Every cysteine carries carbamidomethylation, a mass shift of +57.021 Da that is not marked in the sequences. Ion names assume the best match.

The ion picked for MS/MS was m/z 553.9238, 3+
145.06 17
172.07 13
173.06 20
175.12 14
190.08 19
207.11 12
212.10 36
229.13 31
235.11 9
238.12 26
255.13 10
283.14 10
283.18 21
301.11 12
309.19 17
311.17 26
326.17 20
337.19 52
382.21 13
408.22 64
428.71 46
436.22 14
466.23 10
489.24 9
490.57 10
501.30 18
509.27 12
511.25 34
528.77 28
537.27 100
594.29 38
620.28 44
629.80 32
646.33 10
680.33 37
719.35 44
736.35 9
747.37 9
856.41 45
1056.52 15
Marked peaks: 145.06 (a2+), 173.06 (b2+), 175.12 (y1+), 301.11 (b3+), 428.71 (y7++), 489.24 (y4+), 528.77 (y9++), 594.29 (y10++), 620.28 (y5+), 629.80 (y11++), 680.33 (y12++), 719.35 (y6+), 856.41 (y7+), 1056.52 (y9+)
Likeliest peptide: DGQTAMSIHVMQGER
ID confidence: 99%
Mods: none | Chemical formula: C66H110N22O24S2 | Calculated mass: 1658.7505 Da | Mass error: -0.5 ppm | Share of listed intensity explained: 40% | Bond coverage: 10 of 14 | From protein: Chaperone protein HscA (hscA, P0A6Z2) | Location: 428-442 | Observed mass: 1658.750 Da

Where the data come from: The material is from Escherichia coli. Conditions of this sample: run type: fraction series; strain: K12; material: affinity pull-down eluate from cell lysate; genotype: SPA-tagged rpoB; treatment: anti-FLAG pull-down, bait RpoB; extract: sulfo-SDA crosslinked tryptic peptides, peptide size exclusion fraction; fraction: SEC fraction 11. The proteins underwent trypsin digestion. The mass spectrometer was Orbitrap Fusion Lumos.